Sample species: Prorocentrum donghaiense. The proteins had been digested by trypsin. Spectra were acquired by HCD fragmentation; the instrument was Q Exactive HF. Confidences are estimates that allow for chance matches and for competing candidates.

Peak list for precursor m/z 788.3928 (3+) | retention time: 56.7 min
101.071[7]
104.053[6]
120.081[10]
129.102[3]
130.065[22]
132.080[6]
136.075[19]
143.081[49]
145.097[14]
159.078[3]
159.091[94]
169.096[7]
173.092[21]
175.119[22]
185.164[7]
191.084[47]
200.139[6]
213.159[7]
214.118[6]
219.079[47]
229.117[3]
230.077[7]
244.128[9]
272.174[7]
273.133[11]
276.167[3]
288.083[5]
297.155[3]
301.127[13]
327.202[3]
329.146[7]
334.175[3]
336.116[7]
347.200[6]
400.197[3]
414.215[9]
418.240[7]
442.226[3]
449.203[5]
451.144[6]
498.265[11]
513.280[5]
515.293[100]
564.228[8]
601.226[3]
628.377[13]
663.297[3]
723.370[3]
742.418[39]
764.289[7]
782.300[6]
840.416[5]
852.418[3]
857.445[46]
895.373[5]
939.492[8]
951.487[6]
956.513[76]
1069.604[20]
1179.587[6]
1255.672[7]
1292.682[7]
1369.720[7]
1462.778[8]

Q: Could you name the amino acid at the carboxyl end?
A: Arginine, written R.

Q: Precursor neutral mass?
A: It comes to 2362.157 Da, via (m/z − 1.00728) × 3.

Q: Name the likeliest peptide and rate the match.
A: SMIDDGYLVNWIVDNLPAATR
Confidence: high

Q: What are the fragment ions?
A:
| m/z | ion |
|---|---|
| 175.119 | y1+ |
| 276.167 | y2+ |
| 347.200 | y3+ |
| 418.240 | y4+ |
| 515.293 | y5+ |
| 628.377 | y6+ |
| 742.418 | y7+ |
| 857.445 | y8+ |
| 956.513 | y9+ |
| 1069.604 | y10+ |
| 1255.672 | y11+ |
| 1369.720 | y12+ |
| 219.079 | b2+ |
| 782.300 | b7+ |
| 498.265 | y5-NH3+ |
| 840.416 | y8-NH3+ |
| 939.492 | y9-NH3+ |
| 601.226 | b6-H2O+ |
| 764.289 | b7-H2O+ |
| 191.084 | a2+ |
| 143.081 | internal AA |
| 145.097 | internal AT-CO |
| 169.096 | internal PA |
| 173.092 | internal AT |
| 185.164 | internal LV-CO |
| 213.159 | internal LV |
| 214.118 | internal VN |
| 229.117 | internal ID |
| 230.077 | internal DN |
| 244.128 | internal AAT |
| 273.133 | internal NW-CO |
| 288.083 | internal DDG |
| 301.127 | internal NW |
| 327.202 | internal LVN |
| 329.146 | internal VDN |
| 334.175 | internal GYL |
| 336.116 | internal DGY |
| 400.197 | internal VNW |
| 414.215 | internal NWI |
| 442.226 | internal IVDN |
| 449.203 | internal DGYL |
| 451.144 | internal DDGY |
| 513.280 | internal LVNW |
| 104.053 | immonium M |
| 136.075 | immonium Y |
| 159.091 | immonium W |

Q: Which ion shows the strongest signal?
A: m/z 515.293 represents y5+, namely the last 5 residues (PAATR), charge 1+.

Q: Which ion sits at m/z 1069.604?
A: The ion y10+ gives the peak at m/z 1069.604; it corresponds to the last 10 residues (IVDNLPAATR), charge 1+.